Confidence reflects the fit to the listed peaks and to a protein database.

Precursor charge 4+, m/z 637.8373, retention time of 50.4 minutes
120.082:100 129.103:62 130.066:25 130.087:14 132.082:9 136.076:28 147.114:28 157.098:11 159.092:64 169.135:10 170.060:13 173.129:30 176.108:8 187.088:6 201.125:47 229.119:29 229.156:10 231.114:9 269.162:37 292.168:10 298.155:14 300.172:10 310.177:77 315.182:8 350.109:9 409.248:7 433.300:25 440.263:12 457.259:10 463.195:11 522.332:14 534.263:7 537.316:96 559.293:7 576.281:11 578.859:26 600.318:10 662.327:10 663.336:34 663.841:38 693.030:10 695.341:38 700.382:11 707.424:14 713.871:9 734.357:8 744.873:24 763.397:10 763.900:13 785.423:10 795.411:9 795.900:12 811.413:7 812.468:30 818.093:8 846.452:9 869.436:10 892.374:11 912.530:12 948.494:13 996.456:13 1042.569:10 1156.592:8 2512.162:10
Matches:
1) VGLWKDIFTVSM[+15.9949]NEKFDLVYK: 0.99
Mods: oxidation on M12
Elemental formula: C120H182N26O33S
Monoisotopic mass: 2547.3083 Da
Error: +4.6 ppm
Intensity explained: 51%
Cleavages seen: 10 of 20
Protein: Sulfotransferase 4A1 (SULT4A1, Q9BR01)
Location: 250-270
Protein's organism: Homo sapiens
Order not shown by the fragments: V1-G2, L3-I7, S11-E14, K15-D17
Fragment matches: imm F (120.082); a2 (129.103); y1-NH3 (130.087); imm Y (136.076); y1 (147.114); b2 (157.098); imm W (159.092); internal-TV-CO (173.129); internal-TV (201.125); internal-DI (229.119); y2-H2O (292.168); internal-LW (300.172); y2 (310.177); internal-WK (315.182); y3 (409.248); y4 (522.332); y11++ (695.341); y12++ (744.873); y13++ (795.411); b7 (812.468); y7 (912.530); b9-H2O (1042.569)

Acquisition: The analysed material came from Homo sapiens. Enzyme: trypsin. Acquired with HCD fragmentation.